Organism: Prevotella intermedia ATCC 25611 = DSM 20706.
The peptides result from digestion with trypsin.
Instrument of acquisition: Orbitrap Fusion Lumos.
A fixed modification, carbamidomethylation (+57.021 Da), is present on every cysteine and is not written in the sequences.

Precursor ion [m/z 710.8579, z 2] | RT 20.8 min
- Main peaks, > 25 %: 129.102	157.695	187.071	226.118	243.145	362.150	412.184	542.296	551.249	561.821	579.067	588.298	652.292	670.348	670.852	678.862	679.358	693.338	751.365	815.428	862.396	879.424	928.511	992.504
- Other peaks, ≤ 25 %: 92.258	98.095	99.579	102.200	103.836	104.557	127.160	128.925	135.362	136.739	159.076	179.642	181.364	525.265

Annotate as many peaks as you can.
551.249: y5, 652.292: y6, 751.365: y7, 879.424: y8, 992.504: y9, 187.071: b2, 542.296: b5, 670.348: b6, 129.102: y1-H2O, 588.298: y6-CH4SO, 815.428: y8-CH4SO, 862.396: y8-NH3, 928.511: y9-CH4SO, 412.184: b4-NH3, 525.265: b5-NH3, 159.076: a2, 678.862: parent-CH4SO++, 679.358: parent-CH4SO++ isotope

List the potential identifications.
#1 GENKIQVTGM(+15.99)AEK 99%

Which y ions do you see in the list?
y5, y6, y7, y8 and y9.

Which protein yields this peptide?
SIMPL domain-containing protein (CTM46_00955, A0A246EWB2), residues 38 to 50; it is shared, with other genes numbering 12.